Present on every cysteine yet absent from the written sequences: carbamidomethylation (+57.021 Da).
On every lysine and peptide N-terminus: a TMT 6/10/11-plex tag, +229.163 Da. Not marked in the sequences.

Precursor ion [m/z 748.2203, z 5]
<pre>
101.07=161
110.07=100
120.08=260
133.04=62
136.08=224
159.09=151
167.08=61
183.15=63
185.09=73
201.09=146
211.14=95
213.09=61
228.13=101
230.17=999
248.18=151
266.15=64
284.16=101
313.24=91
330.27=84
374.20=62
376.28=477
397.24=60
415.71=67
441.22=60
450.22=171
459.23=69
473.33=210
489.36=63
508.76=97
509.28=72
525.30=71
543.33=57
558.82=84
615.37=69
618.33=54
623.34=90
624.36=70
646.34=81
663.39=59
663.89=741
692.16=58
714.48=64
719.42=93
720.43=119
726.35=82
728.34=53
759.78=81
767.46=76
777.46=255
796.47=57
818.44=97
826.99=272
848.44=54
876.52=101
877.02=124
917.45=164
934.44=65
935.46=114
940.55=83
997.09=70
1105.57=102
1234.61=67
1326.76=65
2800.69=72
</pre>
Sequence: ETWTTSVAEVQPSVLQVVNLPLVERPVCK [near certain, 99%]
Mods: only the fixed ones
Mass error: +0.3 ppm
Share of listed intensity explained: 58%
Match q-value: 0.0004
From protein: Prothrombin (F2, P00735)
Position in protein: 512-540
Observed mass: 3736.065 Da
Interpreted peaks: 376.28 y(1), 509.28 y(6)^2+, 558.82 y(7)^2+, 615.37 y(8)^2+, 1326.76 y(9), 663.89 y(9)^2+, 720.43 y(10)^2+, 777.46 y(11)^2+, 826.99 y(12)^2+, 876.52 y(13)^2+, 940.55 y(14)^2+, 997.09 y(15)^2+, 646.34 b(3), 848.44 b(5), 935.46 b(6), 1105.57 b(8), 1234.61 b(9), 917.45 b(6)-H2O, 266.15 int PSV-H2O, 284.16 int PSV, 397.24 int PSVL, 525.30 int PSVLQ, 101.07 immonium Q, 133.04 immonium C(cam), 159.09 immonium W, 230.17 whole tag, 877.02 y(13)^2+ M+1

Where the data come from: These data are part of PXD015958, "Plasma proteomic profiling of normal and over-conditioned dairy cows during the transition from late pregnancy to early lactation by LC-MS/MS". The sample was taken from Bos taurus. Conditions of this sample: strain: Holstein; material: blood plasma. Protease for the digest: trypsin. Source instrument: Q Exactive Plus.